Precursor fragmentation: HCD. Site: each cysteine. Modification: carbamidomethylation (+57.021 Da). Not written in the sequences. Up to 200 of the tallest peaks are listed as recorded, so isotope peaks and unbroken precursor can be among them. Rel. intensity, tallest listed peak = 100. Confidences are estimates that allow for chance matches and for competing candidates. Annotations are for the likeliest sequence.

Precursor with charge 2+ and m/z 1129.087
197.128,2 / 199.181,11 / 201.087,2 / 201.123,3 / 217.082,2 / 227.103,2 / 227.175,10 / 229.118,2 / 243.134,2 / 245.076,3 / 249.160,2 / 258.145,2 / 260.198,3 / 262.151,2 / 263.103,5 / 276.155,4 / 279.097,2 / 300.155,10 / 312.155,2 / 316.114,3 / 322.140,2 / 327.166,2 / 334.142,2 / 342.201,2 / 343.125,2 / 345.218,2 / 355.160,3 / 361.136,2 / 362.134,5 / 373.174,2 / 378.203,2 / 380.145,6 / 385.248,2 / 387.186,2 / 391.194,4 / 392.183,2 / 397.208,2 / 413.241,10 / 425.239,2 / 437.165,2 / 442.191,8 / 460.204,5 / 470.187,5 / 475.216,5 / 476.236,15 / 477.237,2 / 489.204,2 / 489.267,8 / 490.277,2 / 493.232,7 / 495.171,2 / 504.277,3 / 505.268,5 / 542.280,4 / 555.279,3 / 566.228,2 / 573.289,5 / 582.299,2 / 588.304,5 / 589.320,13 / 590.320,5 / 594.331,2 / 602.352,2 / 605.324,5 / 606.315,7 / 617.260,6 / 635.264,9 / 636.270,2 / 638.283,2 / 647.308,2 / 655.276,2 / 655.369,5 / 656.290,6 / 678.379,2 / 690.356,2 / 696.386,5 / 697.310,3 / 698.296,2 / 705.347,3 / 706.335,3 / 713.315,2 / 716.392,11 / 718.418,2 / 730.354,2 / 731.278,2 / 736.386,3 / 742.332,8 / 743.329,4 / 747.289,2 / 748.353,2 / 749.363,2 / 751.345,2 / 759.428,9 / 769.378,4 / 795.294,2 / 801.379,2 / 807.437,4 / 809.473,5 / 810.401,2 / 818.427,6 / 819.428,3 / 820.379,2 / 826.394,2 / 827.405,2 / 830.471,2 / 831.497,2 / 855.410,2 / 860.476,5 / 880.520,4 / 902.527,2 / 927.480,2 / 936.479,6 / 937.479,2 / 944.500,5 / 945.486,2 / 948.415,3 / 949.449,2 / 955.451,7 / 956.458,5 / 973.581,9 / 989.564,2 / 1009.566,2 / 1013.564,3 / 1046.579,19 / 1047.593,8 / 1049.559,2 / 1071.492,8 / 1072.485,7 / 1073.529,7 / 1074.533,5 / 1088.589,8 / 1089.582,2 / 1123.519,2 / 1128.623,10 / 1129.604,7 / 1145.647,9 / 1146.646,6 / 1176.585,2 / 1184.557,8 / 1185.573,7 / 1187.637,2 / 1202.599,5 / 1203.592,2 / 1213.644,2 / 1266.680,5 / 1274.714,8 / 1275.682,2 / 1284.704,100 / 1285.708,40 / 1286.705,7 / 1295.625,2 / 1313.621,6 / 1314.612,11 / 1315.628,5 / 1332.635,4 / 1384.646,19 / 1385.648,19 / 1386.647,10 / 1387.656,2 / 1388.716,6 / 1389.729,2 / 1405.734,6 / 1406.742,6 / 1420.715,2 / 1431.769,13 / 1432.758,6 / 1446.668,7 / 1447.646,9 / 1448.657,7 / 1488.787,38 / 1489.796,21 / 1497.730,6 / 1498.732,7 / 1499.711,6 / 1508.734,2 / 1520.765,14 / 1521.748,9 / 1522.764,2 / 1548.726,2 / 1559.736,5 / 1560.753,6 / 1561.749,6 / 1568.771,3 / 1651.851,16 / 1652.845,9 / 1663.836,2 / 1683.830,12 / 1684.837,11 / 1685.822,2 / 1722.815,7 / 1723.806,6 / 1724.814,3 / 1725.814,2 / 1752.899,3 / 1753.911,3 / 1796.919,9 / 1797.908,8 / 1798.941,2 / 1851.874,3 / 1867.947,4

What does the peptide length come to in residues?
Peptide length = 20 residues.

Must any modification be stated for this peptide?
Negative.

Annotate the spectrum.
276.155 → y2
476.236 → y4
589.320 → y5
759.428 → y7
860.476 → y8
1088.589 → y10
1187.637 → y11
594.331 → y11(2+)
1284.704 → y12
1431.769 → y13
716.392 → y13(2+)
1488.787 → y14
1651.851 → y15
1752.899 → y16
1867.947 → y17
227.175 → b2
505.268 → b4
606.315 → b5
769.378 → b6
826.394 → b7
1498.732 → b13
258.145 → y2-H2O
387.186 → y3-H2O
1266.680 → y12-H2O
736.386 → y14-NH3(2+)
588.304 → b5-H2O
955.451 → b8-H2O
199.181 → a2
197.128 → internal PV
201.087 → internal AE
201.123 → internal DL-CO
217.082 → internal DT
229.118 → internal DL
279.097 → internal YD
312.155 → internal PVD
322.140 → internal TYG
362.134 → internal YDT-H2O
380.145 → internal YDT
385.248 → internal LTGL
392.183 → internal LYD
425.239 → internal PVDL
437.165 → internal DTYG
493.232 → internal LYDT
477.237 → y4 iso1
590.320 → y5 iso1
827.405 → b7 iso1
956.458 → b8-H2O iso1
1285.708 → y12 iso1
1286.705 → y12 iso2
1489.796 → y14 iso1
1652.845 → y15 iso1
1753.911 → y16 iso1

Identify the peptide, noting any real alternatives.
LLYDTYGFPVDLTGLIAEEK - almost certain, 99%

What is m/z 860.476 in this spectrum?
Peak m/z 860.476 -> y8: the last 8 residues (TGLIAEEK), charge 1+.

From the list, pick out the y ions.
y2, y4, y5, y7, y8, y10, y11, y12, y13, y14, y15, y16 and y17.

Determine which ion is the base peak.
m/z 1284.704: y12, the last 12 residues (PVDLTGLIAEEK), charge 1+.

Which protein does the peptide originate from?
Alanine--tRNA ligase, cytoplasmic (AARS1, P49588), residues 413 to 432.